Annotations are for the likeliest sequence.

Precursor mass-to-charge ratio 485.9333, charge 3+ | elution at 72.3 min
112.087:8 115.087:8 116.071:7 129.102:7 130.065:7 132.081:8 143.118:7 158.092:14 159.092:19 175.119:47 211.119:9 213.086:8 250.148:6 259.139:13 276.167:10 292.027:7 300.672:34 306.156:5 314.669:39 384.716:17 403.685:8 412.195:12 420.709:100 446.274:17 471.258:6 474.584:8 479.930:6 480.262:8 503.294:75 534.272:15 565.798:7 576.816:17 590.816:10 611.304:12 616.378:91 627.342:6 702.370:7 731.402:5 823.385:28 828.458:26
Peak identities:
m/z 175.119: y1
m/z 276.167: y2
m/z 446.274: y4
m/z 503.294: y5
m/z 616.378: y6
m/z 731.402: y7
m/z 828.458: y8
m/z 250.148: b3^2+
m/z 314.669: b4^2+
m/z 420.709: b6^2+
m/z 534.272: b9^2+
m/z 590.816: b10^2+
m/z 158.092: y1-NH3
m/z 259.139: y2-NH3
m/z 611.304: b4-NH3
m/z 306.156: b4-NH3^2+
m/z 823.385: b6-NH3
m/z 412.195: b6-NH3^2+
m/z 479.930: prec-H2O^3+
m/z 480.262: prec-NH3^3+
m/z 213.086: int(PD)
m/z 112.087: imm(R-NH3)
m/z 159.092: imm(W)
Rank 1: WRREPDLGGITR (confidence 99%)
Calculated monoisotopic mass: 1454.7742 Da
Matched intensity: 77%
Protein: Uncharacterized protein (LtaPh_2702300, A0A640KIW7)

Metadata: Species listed for the study: Leishmania tarentolae and Trypanosoma cruzi cruzi. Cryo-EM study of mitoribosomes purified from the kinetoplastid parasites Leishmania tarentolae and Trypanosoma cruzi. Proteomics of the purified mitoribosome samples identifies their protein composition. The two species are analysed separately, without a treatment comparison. The digestion used trypsin. Instrument used: Q Exactive. Fragmentation used: HCD.